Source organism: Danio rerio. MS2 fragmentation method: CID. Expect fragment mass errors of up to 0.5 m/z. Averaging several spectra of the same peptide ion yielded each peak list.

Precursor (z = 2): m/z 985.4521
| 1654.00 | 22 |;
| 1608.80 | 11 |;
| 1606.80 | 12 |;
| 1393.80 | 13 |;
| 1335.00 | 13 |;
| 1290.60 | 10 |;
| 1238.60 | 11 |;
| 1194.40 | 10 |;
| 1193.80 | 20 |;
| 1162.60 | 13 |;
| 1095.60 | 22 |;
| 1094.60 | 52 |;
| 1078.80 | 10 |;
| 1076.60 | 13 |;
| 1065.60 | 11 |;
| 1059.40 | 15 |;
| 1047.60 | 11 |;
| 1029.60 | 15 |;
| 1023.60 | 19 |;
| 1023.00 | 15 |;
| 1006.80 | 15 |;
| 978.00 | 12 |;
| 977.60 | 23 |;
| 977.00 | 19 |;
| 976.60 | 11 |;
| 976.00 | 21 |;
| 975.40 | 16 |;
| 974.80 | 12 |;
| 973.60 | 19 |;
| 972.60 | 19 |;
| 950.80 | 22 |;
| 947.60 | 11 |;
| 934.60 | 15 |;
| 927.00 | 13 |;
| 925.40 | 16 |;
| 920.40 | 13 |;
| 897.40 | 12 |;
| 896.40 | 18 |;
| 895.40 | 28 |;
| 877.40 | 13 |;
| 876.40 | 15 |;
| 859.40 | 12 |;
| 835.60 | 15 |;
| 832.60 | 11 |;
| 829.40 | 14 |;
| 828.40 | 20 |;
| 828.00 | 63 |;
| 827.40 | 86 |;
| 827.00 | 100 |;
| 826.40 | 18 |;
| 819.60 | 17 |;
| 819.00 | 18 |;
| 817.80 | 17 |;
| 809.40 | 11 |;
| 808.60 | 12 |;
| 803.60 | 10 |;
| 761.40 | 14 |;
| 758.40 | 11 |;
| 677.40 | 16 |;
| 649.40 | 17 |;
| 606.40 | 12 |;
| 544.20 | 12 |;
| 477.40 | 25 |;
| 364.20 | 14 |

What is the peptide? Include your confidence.
MWPYAQVAQSMAELGC(cam)K - 0.99

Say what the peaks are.
  364.20 y_3
  477.40 y_4
  606.40 y_5
  649.40 b_5
  677.40 y_6
  808.60 y_7
  827.00 y_15^2
  859.40 b_7-NH3
  876.40 b_7
  895.40 y_8
  896.40 y_8 iso1
  947.60 b_8
  1023.60 y_9
  1047.60 a_9
  1076.60 y_10-H2O
  1094.60 y_10
  1095.60 y_10 iso1
  1162.60 b_10
  1193.80 y_11
  1606.80 b_14